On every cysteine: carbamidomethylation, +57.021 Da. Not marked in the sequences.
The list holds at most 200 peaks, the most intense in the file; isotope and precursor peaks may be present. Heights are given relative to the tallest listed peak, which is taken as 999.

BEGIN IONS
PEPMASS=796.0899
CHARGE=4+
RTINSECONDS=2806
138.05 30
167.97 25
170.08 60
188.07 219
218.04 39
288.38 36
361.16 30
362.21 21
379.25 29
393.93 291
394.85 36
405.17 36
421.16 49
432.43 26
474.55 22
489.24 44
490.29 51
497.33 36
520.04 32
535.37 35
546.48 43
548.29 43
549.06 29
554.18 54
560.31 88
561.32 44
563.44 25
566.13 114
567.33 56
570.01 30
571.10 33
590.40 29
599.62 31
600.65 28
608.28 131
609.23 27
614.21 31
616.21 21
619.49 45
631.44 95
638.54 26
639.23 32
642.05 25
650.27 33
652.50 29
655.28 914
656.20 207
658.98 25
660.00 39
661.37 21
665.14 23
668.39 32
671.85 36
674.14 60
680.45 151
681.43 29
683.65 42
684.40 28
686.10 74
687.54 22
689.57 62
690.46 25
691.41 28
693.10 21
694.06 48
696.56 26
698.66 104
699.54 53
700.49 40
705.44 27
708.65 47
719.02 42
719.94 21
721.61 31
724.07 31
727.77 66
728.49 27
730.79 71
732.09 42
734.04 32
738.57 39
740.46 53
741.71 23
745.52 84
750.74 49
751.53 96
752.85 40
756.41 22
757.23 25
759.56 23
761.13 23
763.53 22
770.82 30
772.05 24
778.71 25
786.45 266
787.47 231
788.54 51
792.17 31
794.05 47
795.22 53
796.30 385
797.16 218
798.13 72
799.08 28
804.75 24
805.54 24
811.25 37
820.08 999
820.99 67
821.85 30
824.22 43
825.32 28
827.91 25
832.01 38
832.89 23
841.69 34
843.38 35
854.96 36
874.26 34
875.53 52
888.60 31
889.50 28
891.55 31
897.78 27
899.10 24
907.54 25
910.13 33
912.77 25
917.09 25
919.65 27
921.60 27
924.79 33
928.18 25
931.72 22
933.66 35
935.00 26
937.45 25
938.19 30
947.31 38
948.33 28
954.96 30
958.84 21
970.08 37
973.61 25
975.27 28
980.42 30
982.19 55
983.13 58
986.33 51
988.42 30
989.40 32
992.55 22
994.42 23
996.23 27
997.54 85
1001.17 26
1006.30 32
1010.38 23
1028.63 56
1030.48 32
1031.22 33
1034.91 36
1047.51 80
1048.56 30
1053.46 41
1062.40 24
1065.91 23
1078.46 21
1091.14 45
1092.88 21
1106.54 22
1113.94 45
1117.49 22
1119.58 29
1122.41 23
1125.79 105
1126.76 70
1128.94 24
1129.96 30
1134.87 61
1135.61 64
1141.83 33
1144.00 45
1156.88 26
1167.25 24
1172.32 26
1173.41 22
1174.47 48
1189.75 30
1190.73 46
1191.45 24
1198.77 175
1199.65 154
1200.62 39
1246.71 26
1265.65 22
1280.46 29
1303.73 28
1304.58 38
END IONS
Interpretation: GSEEDEEEKLEDDDKSEESSQPEAGAVSR, probability 90%
Elemental formula: C125H197N35O62
Theoretical neutral mass: 3180.3338 Da
Intensity explained: 11%
Backbone bonds with an ion: 4 of 28
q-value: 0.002
From protein: Chromodomain-helicase-DNA-binding protein 7 (CHD7, Q9P2D1)
Location: 2236-2264
Species: Homo sapiens
Observed mass: 3180.330 Da
Order not shown by the fragments: G1-E18, S19-Q21, P22-E23, G25-R29
Peak annotations:
489.24	y5+
560.31	y6+
786.45	y8+
393.93	y8++
1047.51	b18++
698.66	b18+++
1198.77	b21++
1125.79	b20-H2O++ or b20-NH3++
561.32	y6+ 13C

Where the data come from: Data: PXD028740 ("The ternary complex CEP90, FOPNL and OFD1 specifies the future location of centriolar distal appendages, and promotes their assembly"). This sample is of Homo sapiens origin. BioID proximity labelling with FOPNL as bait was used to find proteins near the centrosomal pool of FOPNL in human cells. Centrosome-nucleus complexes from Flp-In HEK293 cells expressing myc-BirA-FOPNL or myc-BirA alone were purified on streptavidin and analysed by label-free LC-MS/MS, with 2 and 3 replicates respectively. Sample details: strain: HEK293 Flp-In T-REx; material: centrosome-nucleus complexes; extract: streptavidin pull-down (BioID). Enzyme: trypsin. Setup: Orbitrap Fusion, CID. The fragment scans are low resolution (about ±0.5 m/z).